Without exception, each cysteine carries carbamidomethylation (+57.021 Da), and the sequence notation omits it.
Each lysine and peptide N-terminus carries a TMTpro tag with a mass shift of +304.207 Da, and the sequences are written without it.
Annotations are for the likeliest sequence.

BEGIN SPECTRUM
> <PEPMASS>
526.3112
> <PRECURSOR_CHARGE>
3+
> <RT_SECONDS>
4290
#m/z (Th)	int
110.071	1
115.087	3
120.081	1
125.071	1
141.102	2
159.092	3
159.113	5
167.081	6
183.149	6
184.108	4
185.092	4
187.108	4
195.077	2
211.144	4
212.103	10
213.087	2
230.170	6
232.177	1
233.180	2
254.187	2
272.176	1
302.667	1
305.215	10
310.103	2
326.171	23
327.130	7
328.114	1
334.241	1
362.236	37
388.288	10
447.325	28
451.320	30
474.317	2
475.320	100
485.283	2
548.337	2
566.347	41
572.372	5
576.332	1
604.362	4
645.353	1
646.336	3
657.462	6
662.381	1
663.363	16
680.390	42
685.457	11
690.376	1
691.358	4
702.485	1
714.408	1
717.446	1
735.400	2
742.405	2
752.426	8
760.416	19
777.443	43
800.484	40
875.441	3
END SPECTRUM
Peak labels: 451.320 y1 +K, 566.347 y2 +D, 680.390 y3 +N, 777.443 y4 +P, 362.236 b1 +G, 475.320 b2 +I, 572.372 b3 +P, 685.457 b4 +L, 800.484 b5 +D, 548.337 y2-H2O, 662.381 y3-H2O, 663.363 y3-NH3, 760.416 y4-NH3, 875.441 y5-NH3, 334.241 a1, 447.325 a2, 657.462 a4, 183.149 internal-IP-CO, 184.108 internal-PN-CO, 185.092 internal-DP-CO, 211.144 internal-IP, 212.103 internal-PN, 213.087 internal-DP, 326.171 internal-PLD, 327.130 internal-DPN, 305.215 intact tag
Likeliest peptide: GIPLDPNDK
Estimated confidence: 0.99
PTMs: only the fixed ones | Bonds covered: 8 of 8 | Organism: Rattus norvegicus | Residues the ladder does not order: none

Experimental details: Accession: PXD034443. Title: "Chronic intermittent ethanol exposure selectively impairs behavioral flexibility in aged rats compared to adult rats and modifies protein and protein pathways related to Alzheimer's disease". Sample species: Rattus norvegicus. Sample details: material: hippocampus; time: young adult (8 weeks old at start); tmt mix: ethanol gavage and water gavage rats; fraction: 3. Peptides were produced with trypsin as the protease. Note that the instrument was Q Exactive HF.